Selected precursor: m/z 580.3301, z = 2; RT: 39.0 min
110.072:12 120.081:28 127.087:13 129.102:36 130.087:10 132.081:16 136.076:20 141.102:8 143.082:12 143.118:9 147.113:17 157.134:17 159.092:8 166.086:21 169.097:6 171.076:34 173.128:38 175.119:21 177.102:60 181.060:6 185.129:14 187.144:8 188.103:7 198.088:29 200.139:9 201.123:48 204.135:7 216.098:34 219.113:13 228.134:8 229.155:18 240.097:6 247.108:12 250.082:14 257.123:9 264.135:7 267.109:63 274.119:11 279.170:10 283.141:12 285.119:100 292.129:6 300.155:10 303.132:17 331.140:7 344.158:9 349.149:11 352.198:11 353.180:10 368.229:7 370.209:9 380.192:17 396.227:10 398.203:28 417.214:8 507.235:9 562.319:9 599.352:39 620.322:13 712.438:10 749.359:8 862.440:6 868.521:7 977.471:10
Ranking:
* (cam)-FSGVIPANIGK	likely
Observed mass: 1158.646 Da
What each peak is:
y1+ 147.11
y2+ 204.14
y6+ 599.35
y7+ 712.44
y9+ 868.52
b2+ 292.13
b3+ 349.15
y1-H2O+ 129.10
y1-NH3+ 130.09
b2-H2O+ 274.12
b3-H2O+ 331.14
a1+ 177.10
a2+ 264.14
internal PAN 283.14
internal IPAN 396.23
immonium F 120.08

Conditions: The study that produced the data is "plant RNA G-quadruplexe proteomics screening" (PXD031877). Species sampled: Arabidopsis thaliana. Proteomics screen to find RNA G-quadruplex (rG4) binding proteins in Arabidopsis thaliana. Biotinylated rG4 bait or single-stranded RNA (for comparison) was used to pull down proteins from seedling lysate, with two biological repeats per bait. Recorded for this sample: material: 7-day-old seedling lysate. The sample was digested using trypsin. Spectra were acquired on Q Exactive HF-X.